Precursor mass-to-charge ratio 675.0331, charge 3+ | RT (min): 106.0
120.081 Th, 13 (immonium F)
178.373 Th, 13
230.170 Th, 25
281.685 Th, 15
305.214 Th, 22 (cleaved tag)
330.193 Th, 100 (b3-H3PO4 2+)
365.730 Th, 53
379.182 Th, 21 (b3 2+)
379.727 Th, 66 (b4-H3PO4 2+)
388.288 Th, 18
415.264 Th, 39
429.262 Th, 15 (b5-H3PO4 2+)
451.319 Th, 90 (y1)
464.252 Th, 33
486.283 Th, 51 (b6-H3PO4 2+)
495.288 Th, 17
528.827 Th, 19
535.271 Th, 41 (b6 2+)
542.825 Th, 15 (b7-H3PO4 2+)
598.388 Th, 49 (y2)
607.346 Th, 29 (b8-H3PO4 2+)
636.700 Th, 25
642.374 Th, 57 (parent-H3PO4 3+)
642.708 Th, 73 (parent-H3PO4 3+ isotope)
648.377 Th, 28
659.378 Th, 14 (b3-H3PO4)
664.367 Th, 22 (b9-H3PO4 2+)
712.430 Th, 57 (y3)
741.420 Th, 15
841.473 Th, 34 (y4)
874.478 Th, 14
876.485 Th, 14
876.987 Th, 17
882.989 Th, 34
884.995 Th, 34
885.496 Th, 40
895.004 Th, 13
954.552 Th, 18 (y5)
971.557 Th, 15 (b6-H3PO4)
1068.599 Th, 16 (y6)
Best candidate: [TMTpro]-RES[Phospho]VVNLENFK[TMTpro]
Match probability: 99%
Modified residues: a TMTpro tag on the N-terminus, phosphorylation on S3 and a TMTpro tag on K11
Theoretical neutral mass: 2022.0796 Da
Mass error: -1.1 ppm
Bond coverage: 7 of 10
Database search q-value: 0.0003
Stretches of unproven order: R1-S3

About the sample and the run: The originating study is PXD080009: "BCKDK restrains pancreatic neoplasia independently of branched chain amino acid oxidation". Sample source (organism): Mus musculus. Experimental condition: material: pancreas tissue; extract: phosphopeptide enrichment (Fe-NTA). The proteins were cleaved with trypsin. Precursors were fragmented using HCD; instrument: Orbitrap Fusion Lumos.